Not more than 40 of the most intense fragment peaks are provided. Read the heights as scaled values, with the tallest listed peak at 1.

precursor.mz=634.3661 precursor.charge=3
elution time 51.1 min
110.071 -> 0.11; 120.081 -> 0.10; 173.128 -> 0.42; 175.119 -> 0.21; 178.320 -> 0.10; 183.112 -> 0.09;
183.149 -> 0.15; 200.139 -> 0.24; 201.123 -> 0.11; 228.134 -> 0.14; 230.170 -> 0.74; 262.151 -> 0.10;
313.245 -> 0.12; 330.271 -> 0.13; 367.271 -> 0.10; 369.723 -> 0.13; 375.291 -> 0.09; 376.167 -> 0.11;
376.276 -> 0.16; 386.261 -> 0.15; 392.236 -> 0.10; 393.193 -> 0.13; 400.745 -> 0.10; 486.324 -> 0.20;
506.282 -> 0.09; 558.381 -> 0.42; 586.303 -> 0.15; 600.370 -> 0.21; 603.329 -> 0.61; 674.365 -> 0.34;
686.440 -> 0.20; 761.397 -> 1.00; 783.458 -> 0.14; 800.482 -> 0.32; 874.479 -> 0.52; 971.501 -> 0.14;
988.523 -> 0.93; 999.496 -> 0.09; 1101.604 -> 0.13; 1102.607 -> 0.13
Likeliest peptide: SLK[TMT6plex]QNINLSAPIMSR
Chance of being right: 0.99
Modified residues: a TMT 6/10/11-plex tag on K3; Monoisotopic mass: 1900.0767 Da; Mass error: -0.1 ppm; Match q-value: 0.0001; From protein: DNA replication licensing factor MCM6 (MCM6, Q14566); Residues whose order the peaks leave open: S1-L2, P11-I12
Annotation:
175.119  y1
262.151  y2
393.193  y3
603.329  y5
674.365  y6
761.397  y7
874.479  y8
988.523  y9
1101.604  y10
201.123  b2
558.381  b3
686.440  b4
800.482  b5
400.745  b5++
376.167  y3-NH3
586.303  y5-NH3
971.501  y9-NH3
183.112  b2-H2O
783.458  b5-NH3
173.128  a2
200.139  internal NI-CO
228.134  internal NI
486.324  internal K[TMT6plex]Q
600.370  internal K[TMT6plex]QN
230.170  cleaved tag
1102.607  y10 iso1

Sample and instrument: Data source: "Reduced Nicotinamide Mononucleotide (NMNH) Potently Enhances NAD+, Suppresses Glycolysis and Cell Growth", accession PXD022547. Organism of origin: Homo sapiens. Sample conditions: material: cultured cells. Digestion enzyme: trypsin. How were the spectra acquired? On Orbitrap Fusion Lumos, using HCD.